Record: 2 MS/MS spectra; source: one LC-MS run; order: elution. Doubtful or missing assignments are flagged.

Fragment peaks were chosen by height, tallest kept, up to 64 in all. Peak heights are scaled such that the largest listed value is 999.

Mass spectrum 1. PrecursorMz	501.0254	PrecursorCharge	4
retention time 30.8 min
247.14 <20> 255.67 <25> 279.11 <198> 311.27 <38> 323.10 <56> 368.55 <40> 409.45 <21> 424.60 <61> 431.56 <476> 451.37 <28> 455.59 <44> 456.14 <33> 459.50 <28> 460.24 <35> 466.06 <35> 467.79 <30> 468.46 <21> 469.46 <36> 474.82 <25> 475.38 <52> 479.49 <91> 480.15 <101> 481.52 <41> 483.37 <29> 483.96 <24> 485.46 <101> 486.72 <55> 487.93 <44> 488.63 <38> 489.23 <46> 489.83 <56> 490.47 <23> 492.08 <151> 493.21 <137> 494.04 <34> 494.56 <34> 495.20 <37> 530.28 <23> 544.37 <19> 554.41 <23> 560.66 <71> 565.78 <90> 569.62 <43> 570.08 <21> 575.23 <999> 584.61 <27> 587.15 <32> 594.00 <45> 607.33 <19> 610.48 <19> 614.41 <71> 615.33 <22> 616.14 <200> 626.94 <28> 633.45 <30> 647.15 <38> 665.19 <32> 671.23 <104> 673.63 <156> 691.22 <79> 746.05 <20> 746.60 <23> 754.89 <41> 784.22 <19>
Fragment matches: none
Candidate: no peptide assigned
Observed mass: 2000.072 Da

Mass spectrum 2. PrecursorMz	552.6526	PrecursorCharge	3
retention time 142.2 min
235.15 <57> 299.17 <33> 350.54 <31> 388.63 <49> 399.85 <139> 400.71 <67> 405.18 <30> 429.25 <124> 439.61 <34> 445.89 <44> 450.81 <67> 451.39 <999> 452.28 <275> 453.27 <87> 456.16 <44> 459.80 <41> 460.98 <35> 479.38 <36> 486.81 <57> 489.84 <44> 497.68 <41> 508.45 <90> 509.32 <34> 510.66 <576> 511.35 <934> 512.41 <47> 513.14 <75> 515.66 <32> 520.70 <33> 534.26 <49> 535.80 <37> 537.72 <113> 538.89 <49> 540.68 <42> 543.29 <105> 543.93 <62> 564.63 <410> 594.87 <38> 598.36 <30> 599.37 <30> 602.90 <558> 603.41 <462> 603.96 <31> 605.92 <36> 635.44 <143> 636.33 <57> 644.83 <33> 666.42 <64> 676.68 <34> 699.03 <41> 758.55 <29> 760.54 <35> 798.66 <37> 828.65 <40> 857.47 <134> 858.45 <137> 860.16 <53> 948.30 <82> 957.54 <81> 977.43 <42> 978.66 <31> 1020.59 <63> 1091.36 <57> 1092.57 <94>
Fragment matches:
y1 +K[+304.2071] 451.39
y2 +L 564.63
y4 +GH 758.55
y6 +DM[+15.9949] 1020.59
y6++ 510.66
y8++ +IA 602.90
b7 1092.57
Candidate: [+304.2071]-FIADM[+15.9949]GHLK[+304.2071]
Est. probability: 0.85
Close rivals: -
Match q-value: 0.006
Observed mass: 1654.936 Da
Order not shown by the fragments: I2-A3, D4-M5, G6-H7

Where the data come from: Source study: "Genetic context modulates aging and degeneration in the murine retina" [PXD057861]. This one is from Mus musculus. Recorded for this sample: material: retina; mixed conditions: nine mouse strains at 4, 12 and 18 months, both sexes, plus pooled carrier channel. Proteolysis: trypsin. Acquired on Orbitrap Eclipse with CID. MS2 resolution: low (0.5 m/z tolerance).